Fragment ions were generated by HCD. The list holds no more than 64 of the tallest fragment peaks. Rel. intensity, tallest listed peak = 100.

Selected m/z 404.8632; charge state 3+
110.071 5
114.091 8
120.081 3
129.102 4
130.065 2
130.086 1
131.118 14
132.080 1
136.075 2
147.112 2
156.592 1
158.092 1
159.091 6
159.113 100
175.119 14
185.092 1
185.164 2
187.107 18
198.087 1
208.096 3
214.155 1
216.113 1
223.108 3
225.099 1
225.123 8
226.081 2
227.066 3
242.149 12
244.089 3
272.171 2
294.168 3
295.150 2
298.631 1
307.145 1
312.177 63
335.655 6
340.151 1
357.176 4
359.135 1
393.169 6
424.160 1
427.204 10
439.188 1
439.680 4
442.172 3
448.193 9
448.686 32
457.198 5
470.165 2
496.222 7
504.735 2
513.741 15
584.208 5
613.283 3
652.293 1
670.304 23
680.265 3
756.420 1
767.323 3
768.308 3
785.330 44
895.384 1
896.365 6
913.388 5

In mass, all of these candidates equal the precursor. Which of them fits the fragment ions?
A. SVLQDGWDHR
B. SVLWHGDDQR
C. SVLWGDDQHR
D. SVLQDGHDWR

Answer: A (SVLQDGWDHR). The matched b and y ions number 14 for A, 5 for B, 8 for C and 11 for D.

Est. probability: 0.99
Labelled peaks:
a2	159.113
y2	312.177
y6	785.330
y7-17^2	448.686
y5	670.304
b2	187.107
y8^2	513.741
y1	175.119
int. LQ	242.149
y3	427.204
y7-18^2	448.193
imm(W)	159.091
y5^2	335.655
y6^2	393.169
y7-17	896.365
y7	913.388
y7^2	457.198
imm(H)	110.071
int. LQD	357.176
y4	613.283
y6-17	768.308
y6-18	767.323
y2-18	294.168
y8-18^2	504.735
y2-17	295.150
int. DGW	359.135
y5-18	652.293
y7-18	895.384
int. LQ-28	214.155
y4-17^2	298.631
y1-17	158.092
y2^2	156.592
y4^2	307.145